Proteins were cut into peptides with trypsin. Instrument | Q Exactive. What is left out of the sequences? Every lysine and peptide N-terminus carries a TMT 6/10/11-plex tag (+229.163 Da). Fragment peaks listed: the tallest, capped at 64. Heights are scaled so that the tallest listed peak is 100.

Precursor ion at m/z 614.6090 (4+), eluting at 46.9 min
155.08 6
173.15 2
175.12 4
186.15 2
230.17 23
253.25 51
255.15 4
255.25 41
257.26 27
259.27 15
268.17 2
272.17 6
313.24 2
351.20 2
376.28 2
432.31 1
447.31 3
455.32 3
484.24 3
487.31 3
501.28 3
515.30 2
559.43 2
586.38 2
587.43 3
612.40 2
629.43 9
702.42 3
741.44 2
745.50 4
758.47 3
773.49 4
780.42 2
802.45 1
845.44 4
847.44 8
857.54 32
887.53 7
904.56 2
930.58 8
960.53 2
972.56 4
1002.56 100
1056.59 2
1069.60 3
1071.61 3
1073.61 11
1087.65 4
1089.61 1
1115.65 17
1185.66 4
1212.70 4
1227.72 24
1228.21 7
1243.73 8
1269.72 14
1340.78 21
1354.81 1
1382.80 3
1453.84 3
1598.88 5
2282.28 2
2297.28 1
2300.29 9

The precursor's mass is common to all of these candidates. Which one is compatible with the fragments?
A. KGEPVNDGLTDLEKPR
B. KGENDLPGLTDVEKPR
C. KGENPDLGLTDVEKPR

Option B. Ion matches (b and y): 7 for A, 18 for B and 15 for C.

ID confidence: 0.99
Fragment assignments: b5+ (1002.56), y5+ (857.54), tag ion (230.17), y10+ (1340.78), b6+ (1115.65), b8+ (1269.72), y7+ (1073.61), y3+ (629.43), y9+ (1243.73), precursor++ (1228.21), b4+ (887.53), PG internal (155.08), y2+ (272.17), b11+ (1598.88), y1+ (175.12), a3+ (745.50), a6+ (1087.65), b3+ (773.49), b7+ (1212.70), y2-NH3+ (255.15), y6+ (972.56), PGLTD internal (484.24), EK internal (487.31), b1+ (587.43), KP internal (455.32), b9+ (1382.80), y4+ (758.47), LPG internal (268.17), a1+ (559.43), y3-NH3+ (612.40), VEK internal (586.38), y4-NH3+ (741.44), y7-NH3+ (1056.59), a9+ (1354.81)